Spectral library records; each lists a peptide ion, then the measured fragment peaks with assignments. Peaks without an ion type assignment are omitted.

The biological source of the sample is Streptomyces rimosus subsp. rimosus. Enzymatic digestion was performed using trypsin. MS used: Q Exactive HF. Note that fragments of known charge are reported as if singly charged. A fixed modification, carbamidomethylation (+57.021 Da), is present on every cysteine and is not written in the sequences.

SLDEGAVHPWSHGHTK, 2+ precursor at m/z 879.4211
173.129 [0.404] "a2"
201.124 [0.153] "b2"
248.161 [0.222] "y2"
296.134 [0.105] "int GHT"
302.100 [0.123] "int DEG"
316.152 [0.151] "b3"
373.137 [0.133] "int DEGA"
442.242 [0.148] "y4"
484.207 [0.111] "b5-H2O"
555.245 [0.344] "b6-H2O"
573.257 [0.348] "b6"
579.306 [0.124] "y5"
648.322 [0.098] "y6-H2O"
666.337 [0.279] "y6"
672.322 [0.123] "b7"
702.316 [0.244] "int PWSHGH"
781.389 [0.307] "a8"
809.383 [0.329] "b8"
931.463 [0.105] "y8-H2O"
932.453 [0.392] "y8-NH3"
949.465 [1.000] "y8"
1068.520 [0.290] "y9-H2O"
1086.533 [0.340] "y9"
Match confidence: firm, 99%